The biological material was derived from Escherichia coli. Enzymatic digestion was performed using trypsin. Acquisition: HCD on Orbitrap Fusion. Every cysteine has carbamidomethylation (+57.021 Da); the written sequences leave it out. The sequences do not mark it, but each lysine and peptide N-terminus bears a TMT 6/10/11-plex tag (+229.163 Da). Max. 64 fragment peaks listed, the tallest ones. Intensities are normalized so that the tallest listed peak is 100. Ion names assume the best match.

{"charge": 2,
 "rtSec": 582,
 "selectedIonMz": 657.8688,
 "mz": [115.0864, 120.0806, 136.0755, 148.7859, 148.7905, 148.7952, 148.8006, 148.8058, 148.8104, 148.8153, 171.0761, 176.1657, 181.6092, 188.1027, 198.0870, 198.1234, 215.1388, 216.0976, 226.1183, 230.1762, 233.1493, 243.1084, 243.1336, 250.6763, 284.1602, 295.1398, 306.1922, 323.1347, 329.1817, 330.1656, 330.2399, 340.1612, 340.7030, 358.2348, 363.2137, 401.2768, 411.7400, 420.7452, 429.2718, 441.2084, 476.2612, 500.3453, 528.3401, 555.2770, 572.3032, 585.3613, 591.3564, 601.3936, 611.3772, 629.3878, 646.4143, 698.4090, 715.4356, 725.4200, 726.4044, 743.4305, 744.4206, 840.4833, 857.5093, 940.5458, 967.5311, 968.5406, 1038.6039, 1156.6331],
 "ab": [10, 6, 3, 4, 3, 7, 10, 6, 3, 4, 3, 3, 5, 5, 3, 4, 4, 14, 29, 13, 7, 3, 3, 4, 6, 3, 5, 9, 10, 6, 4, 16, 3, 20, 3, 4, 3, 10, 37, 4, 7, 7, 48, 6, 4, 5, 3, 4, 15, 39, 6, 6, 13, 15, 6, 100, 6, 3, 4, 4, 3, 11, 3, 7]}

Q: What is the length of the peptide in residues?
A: The peptide is 10 residues long.

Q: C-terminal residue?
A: L/I = leucine or isoleucine.

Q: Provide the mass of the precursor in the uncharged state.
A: 1313.723 Da, from (m/z − 1.00728) × 2.

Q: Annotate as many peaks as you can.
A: y_2 (233.1493), y_5 (572.3032), b_1 (358.2348), b_2 (429.2718), b_3 (528.3401), b_4 (629.3878), b_5 (743.4305), b_6 (840.4833), b_7 (968.5406), y_2-H2O (215.1388), y_3-H2O (329.1817), y_3-NH3 (330.1656), y_5-NH3 (555.2770), b_4-H2O (611.3772), b_5-H2O (725.4200), b_5-NH3 (726.4044), a_1 (330.2399), a_2 (401.2768), a_3 (500.3453), a_4 (601.3936), a_5 (715.4356), a_7 (940.5458), int. TN-CO (188.1027), int. TN-H2O (198.0870), int. PQ-CO (198.1234), int. TN (216.0976), int. PQ (226.1183), int. QN (243.1084), int. NPQ (340.1612)

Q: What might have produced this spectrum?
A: QAVTNPQNTL
Probability correct: 99%